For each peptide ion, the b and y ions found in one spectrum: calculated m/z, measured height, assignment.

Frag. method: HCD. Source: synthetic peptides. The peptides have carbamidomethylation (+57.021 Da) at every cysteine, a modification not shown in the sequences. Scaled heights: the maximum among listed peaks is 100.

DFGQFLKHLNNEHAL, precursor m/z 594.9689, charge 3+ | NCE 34
132.102 | 79 y1
203.139 | 33 y2
263.103 | 100 b2
320.124 | 21 b3
340.198 | 62 y3
448.183 | 10 b4
469.241 | 9 y4
474.238 | 35 y8++
538.286 | 32 y9++
583.283 | 18 y5
594.828 | 41 y10++
600.812 | 4 b10++
657.833 | 8 b11++
668.362 | 44 y11++
697.326 | 33 y6
708.335 | 6 b6
722.354 | 24 b12++
732.391 | 8 y12++
760.902 | 87 y13++
810.410 | 30 y7
947.469 | 44 y8
1075.564 | 18 y9

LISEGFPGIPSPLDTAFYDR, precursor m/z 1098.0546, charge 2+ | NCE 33
175.119 | 12 y1
227.175 | 6 b2
290.146 | 3 y2
314.207 | 3 b3
453.209 | 5 y3
500.271 | 3 b5
600.278 | 4 y4
641.309 | 6 y11++
647.340 | 5 b6
671.315 | 4 y5
772.362 | 27 y6
774.888 | 4 y14++
801.414 | 6 b8
887.389 | 4 y7
914.498 | 2 b9
1097.526 | 10 y9
1184.558 | 5 y10
1281.611 | 100 y11
1394.695 | 3 y12
1451.717 | 6 y13
1548.769 | 53 y14
1752.859 | 2 y16

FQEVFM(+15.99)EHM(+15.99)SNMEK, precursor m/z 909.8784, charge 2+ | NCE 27
147.113 | 18 y1
276.134 | 77 b2
405.177 | 100 b3
504.245 | 24 b4
608.271 | 24 y5
707.794 | 21 y11++
755.306 | 21 y6
772.304 | 57 b12++
772.315 | 57 y12++
892.365 | 87 y7
1021.408 | 26 y8
1168.443 | 30 y9
1315.512 | 46 y10
1543.601 | 41 b12
1543.623 | 41 y12

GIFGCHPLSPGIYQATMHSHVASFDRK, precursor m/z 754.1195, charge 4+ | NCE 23
147.113 | 6 y1
171.113 | 23 b2
303.214 | 8 y2
318.181 | 8 b3
411.727 | 5 y7++
496.246 | 5 y13+++
538.932 | 6 y14+++
562.271 | 11 b11++
592.302 | 7 y10++
593.286 | 50 y15+++
618.813 | 20 b12++
630.981 | 7 y16+++
652.341 | 8 y5
657.822 | 13 y11++
672.292 | 7 b6
682.339 | 56 y18+++
700.345 | 18 b13++
708.346 | 38 y12++
711.350 | 19 y19+++
723.378 | 18 y6
731.344 | 29 b20+++
743.865 | 100 y13++
749.044 | 34 y20+++
764.366 | 22 b21+++
764.374 | 22 b14++
781.395 | 12 y21+++
799.893 | 21 b15++
807.894 | 44 y14++
822.447 | 7 y7
880.425 | 13 y23+++
889.426 | 65 y15++
899.432 | 35 y24+++
948.455 | 85 y25+++
969.461 | 33 b9
974.478 | 11 y17++
1066.514 | 10 b10
1066.521 | 10 y19++
1123.535 | 23 b11
1236.619 | 24 b12

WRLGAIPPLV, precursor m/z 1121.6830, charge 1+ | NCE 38
328.223 | 30 y3
343.188 | 17 b2
425.276 | 100 y4
584.330 | 35 b5
697.414 | 14 b6

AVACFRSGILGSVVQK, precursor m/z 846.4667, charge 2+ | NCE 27
147.113 | 53 y1
171.113 | 7 b2
242.150 | 19 b3
275.171 | 48 y2
374.240 | 34 y3
425.205 | 59 b8++
617.362 | 13 y6
705.350 | 14 b6
709.385 | 29 b14++
725.895 | 19 y13++
761.414 | 28 y14++
792.382 | 19 b7
962.488 | 34 b9
1075.572 | 30 b10
1219.625 | 25 b12
1318.694 | 76 b13
1417.762 | 100 b14
1545.821 | 42 b15

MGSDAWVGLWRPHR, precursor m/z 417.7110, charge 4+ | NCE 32
175.119 | 29 y1
189.069 | 2 b2
205.119 | 20 y3++
276.101 | 1 b3
376.209 | 6 y5++
391.128 | 4 b4
409.231 | 15 y3
432.751 | 7 y6++
461.262 | 100 y7++
462.165 | 3 b5
510.796 | 36 y8++
603.836 | 5 y9++
639.354 | 2 y10++
648.245 | 4 b6
696.868 | 3 y11++

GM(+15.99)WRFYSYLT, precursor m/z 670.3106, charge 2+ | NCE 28
120.066 | 23 y1
205.064 | 4 b2
233.150 | 29 y2
396.213 | 1 y3
429.192 | 1 b6++
472.708 | 7 b7++
483.245 | 2 y4
547.245 | 5 b4
554.239 | 7 b8++
610.781 | 2 b9++
646.308 | 1 y5
694.313 | 4 b5
793.377 | 2 y6
857.376 | 13 b6
944.408 | 34 b7
949.478 | 2 y7
1107.472 | 100 b8
1135.557 | 4 y8
1220.556 | 12 b9